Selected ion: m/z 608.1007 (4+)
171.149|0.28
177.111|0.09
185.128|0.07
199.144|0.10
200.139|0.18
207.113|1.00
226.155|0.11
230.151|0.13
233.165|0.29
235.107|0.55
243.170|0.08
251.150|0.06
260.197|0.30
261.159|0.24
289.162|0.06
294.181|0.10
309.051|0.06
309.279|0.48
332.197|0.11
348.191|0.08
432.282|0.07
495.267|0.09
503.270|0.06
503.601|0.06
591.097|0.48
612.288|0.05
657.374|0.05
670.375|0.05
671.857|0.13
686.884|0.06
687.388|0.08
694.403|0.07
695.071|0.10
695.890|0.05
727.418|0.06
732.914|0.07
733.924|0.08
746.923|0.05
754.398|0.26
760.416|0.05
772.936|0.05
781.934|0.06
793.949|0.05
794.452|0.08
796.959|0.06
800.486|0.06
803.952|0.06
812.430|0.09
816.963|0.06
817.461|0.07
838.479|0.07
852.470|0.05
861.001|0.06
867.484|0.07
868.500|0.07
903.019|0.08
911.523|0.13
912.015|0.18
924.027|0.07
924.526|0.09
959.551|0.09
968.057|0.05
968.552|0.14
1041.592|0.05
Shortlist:
#1 YAIFLTKKFSRHHGPTITAKL (confidence 0.99)
Modified residues: none; Elemental formula: C115H181N31O27; Calculated monoisotopic mass: 2428.3743 Da; Precursor error: -0.3 ppm; Bond coverage: 11 of 20; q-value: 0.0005; Organism: Homo sapiens; Neutral mass: 2428.374 Da
Explained peaks: [(207.11, "a_2"), (235.11, "b_2"), (260.20, "y_2"), (911.52, "y_16^2"), (332.20, "AIF internal"), (959.55, "y_17-NH3^2"), (348.19, "b_3"), (243.17, "y_2-NH3"), (903.02, "y_16-NH3^2"), (432.28, "y_4"), (732.91, "y_13^2"), (796.96, "y_14^2"), (800.49, "y_8"), (861.00, "y_15^2"), (968.06, "y_17^2"), (1041.59, "y_18^2"), (746.92, "b_12^2")]

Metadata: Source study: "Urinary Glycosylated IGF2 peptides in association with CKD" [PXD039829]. The sample is from Homo sapiens. Recorded for this sample: material: urine; method: CE-MS/MS, Orbitrap Velos, positive mode, HCD. The peptides were measured without protease digestion.